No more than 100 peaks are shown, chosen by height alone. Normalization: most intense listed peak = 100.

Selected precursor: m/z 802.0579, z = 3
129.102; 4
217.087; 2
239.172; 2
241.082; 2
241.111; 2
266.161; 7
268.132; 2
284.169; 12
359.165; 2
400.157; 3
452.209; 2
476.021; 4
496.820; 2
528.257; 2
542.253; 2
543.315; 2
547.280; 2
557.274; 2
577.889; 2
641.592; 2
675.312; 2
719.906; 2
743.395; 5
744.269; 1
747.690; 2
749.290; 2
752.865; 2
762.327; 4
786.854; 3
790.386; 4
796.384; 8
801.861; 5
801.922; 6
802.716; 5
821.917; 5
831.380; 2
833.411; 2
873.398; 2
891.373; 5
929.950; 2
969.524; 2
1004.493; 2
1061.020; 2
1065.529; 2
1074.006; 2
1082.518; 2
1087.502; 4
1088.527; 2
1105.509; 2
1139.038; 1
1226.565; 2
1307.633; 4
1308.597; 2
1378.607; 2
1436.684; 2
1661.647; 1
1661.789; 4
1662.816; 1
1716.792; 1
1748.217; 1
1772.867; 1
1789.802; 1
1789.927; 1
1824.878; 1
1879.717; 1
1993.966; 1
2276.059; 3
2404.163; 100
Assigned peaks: y2 at 284.169, y5 at 675.312, y6 at 762.327, y7 at 891.373, y9 at 1105.509, y11 at 1307.633, y14 at 1661.789, y14++ at 831.380, y18++ at 1074.006, y19 at 2276.059, b6 at 743.395, b14++ at 821.917, b16++ at 929.950, y1-H2O at 129.102, y2-H2O at 266.161, y4-H2O at 528.257, y9-H2O at 1087.502, y15-NH3 at 1772.867, p-NH3+++ at 796.384, p at 2404.163
Putative peptide: KEEEVKPQETTTLESEFDHK, probability 99%
Modified residues: none | Theoretical neutral mass: 2403.1442 Da | Precursor error: +3.2 ppm | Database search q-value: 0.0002 | Observed mass: 2403.152 Da

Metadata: The origin of the sample is Arabidopsis thaliana. The study examines how the Raf-like kinases Raf36 and Raf22, which act downstream of SnRK2 kinases, shape abscisic acid (ABA) signalling in Arabidopsis. Phosphoproteomes of wild-type and raf22raf36-1 double mutant plants were compared to find proteins phosphorylated downstream of these kinases. Peptides were produced with trypsin as the protease. Spectrometer: TripleTOF 5600.